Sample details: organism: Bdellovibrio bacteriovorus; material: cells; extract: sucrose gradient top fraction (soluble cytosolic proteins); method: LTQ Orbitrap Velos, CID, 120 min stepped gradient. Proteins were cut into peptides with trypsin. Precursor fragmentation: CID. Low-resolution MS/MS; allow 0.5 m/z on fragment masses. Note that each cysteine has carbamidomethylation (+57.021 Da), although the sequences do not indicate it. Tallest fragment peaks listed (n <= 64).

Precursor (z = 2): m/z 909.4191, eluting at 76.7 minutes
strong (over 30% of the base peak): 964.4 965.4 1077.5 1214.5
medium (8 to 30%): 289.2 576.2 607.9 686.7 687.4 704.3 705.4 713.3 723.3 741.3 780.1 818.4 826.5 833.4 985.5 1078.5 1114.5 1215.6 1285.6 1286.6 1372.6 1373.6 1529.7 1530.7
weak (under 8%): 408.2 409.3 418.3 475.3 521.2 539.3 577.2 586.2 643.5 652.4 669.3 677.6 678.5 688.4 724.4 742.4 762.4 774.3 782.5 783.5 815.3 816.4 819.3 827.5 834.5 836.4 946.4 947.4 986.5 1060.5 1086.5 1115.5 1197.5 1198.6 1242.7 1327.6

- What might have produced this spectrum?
  TTGWSAHIMEQTADNR (confident, 99%)

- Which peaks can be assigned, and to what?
  y2 (289.2), a4 (418.3), y4 (475.3), y9++ (539.3), y5 (576.2), y5 13C (577.2), b6-H2O (586.2), y10++ (607.9), y11++ (643.5), y6 (704.3), y6 13C (705.4), a7 (713.3), b7-H2O (723.3), b7-H2O 13C (724.4), b7 (741.3), b7 13C (742.4), y13++ (780.1), a8 (826.5), y7 (833.4), y7 13C (834.5), b8-H2O (836.4), y8-H2O (946.4), y8-NH3 (947.4), y8 (964.4), y8 13C (965.4), b9 (985.5), b9 13C (986.5), y9-NH3 (1060.5), y9 (1077.5), y9 13C (1078.5), a10 (1086.5), b10 (1114.5), b10 13C (1115.5), y10-NH3 (1197.5), y10 (1214.5), y10 13C (1215.6), y11 (1285.6), y11 13C (1286.6), y12 (1372.6), y12 13C (1373.6), b14 (1529.7), b14 13C (1530.7)

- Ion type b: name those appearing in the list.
  b7, b9, b10 and b14.

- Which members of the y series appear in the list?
  y2, y4, y5, y6, y7, y8, y9, y10, y11, y12 and y13.

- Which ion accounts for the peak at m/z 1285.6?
  That's y11 at m/z 1285.6, in other words the last 11 residues (AHIMEQTADNR), charge 1+.

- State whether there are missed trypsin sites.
  Zero missed sites.